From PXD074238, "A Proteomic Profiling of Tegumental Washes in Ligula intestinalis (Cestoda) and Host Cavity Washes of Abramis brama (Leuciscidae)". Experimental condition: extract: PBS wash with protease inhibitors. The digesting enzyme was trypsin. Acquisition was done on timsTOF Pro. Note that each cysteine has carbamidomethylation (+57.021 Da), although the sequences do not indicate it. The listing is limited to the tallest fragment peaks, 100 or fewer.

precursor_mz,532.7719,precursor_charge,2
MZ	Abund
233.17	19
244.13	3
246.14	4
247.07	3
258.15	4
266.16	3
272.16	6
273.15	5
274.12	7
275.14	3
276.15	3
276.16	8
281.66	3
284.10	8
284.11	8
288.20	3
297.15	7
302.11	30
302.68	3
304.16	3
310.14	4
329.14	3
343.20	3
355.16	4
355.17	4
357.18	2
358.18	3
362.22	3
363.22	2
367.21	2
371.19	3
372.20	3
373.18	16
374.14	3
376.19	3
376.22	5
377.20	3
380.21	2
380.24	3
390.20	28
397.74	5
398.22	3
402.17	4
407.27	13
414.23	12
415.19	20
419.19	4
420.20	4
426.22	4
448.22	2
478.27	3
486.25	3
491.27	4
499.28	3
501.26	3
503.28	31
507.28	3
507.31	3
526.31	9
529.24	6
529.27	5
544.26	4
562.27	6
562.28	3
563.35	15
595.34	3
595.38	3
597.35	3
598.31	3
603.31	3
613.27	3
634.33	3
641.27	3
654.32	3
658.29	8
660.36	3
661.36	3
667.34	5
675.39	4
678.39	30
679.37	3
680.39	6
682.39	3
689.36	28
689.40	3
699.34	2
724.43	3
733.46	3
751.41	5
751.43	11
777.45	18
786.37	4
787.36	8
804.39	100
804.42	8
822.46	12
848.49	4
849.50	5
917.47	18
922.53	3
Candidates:
- FIDWINEK: very high, 99%
Mods: none | Monoisotopic mass: 1063.5338 Da | Mass error: -4.3 ppm | Backbone bonds with an ion: 6 of 7 | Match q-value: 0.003 | Measured neutral mass: 1063.529 Da | Order taken from the database: E7-K8
Fragment matches: 276.16 y2, 390.20 y3, 503.28 y4, 689.36 y5, 804.39 y6, 917.47 y7, 376.19 b3, 562.27 b4, 258.15 y2-18, 373.18 y3-17, 486.25 y4-17, 786.37 y6-18, 787.36 y6-17, 544.26 b4-18, 233.17 a2, 357.18 internal INE, 415.19 internal IDW, 529.24 internal DWIN